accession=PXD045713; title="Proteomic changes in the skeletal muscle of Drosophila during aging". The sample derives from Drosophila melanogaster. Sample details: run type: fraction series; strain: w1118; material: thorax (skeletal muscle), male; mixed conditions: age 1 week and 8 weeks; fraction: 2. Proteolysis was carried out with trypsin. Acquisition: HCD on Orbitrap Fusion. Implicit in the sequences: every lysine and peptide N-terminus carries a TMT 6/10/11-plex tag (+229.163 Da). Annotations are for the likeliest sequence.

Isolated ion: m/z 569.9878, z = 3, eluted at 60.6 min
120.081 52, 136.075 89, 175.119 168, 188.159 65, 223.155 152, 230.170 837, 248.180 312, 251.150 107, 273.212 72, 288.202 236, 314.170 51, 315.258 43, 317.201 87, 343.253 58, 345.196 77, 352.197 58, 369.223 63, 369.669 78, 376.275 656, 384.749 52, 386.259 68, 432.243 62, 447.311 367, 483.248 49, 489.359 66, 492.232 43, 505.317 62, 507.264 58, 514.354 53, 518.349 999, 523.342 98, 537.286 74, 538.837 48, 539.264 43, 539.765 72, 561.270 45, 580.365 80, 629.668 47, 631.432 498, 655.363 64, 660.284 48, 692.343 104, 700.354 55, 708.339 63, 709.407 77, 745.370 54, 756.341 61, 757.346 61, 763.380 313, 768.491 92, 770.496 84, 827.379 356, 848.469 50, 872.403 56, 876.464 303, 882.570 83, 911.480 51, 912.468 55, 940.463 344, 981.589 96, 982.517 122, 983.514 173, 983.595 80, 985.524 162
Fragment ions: {"y1 +K": 376.275, "y2 +A": 447.311, "y3 +A": 518.349, "y4 +I": 631.432, "y5 +H": 768.491, "y5²⁺": 384.749, "b1 +D": 345.196, "b2 +M[Oxidation]": 492.232, "b4 +YT": 756.341, "b5 +A": 827.379, "b6 +L": 940.463, "b7²⁺ +H": 539.264, "b4-CH4SO": 692.343, "b5-CH4SO": 763.380, "b6-CH4SO": 876.464, "a1": 317.201, "a6": 912.468, "int LH-CO": 223.155, "int LH": 251.150, "imm Y": 136.075, "whole tag": 230.170}
Possible peptides:
#1 DM[Oxidation]YTALHIAAK - 0.99
Monoisotopic mass: 1706.9431 Da
Precursor mass error: -0.9 ppm
Matched intensity: 62%
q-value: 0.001